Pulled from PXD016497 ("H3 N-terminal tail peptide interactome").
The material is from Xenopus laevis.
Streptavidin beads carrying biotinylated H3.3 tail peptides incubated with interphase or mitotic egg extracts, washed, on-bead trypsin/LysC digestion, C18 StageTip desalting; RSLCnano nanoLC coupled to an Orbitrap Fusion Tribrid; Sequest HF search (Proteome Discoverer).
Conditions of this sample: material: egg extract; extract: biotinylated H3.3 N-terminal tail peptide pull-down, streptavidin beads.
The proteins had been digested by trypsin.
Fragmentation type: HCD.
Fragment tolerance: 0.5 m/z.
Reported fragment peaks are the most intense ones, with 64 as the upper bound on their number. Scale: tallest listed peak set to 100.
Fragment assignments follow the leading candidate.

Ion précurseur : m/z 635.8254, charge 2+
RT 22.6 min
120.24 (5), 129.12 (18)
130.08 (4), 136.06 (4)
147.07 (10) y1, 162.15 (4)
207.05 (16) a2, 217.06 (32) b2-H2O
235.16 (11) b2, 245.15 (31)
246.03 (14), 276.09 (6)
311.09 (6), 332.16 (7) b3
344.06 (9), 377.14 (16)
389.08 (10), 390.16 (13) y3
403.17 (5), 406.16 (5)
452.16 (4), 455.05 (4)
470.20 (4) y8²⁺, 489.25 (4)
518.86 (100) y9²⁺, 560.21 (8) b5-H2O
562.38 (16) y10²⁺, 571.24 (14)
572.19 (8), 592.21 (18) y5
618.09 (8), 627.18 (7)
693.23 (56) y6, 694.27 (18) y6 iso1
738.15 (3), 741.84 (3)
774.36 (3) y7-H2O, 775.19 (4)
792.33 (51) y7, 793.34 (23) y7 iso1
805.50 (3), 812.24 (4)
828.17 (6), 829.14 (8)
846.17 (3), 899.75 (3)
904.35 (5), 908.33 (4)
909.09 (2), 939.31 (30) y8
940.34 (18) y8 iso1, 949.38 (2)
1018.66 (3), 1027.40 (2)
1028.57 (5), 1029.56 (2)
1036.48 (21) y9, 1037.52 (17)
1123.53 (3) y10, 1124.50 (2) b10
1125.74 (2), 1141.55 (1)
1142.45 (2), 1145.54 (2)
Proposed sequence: FSPFVTSDRSK [0.99]
Theoretical neutral mass: 1269.6354 Da; Mass error: +0.7 ppm; Share of listed intensity explained: 63%; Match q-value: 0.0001; Observed mass: 1269.636 Da; Stretches of unproven order: S7-D8, R9-S10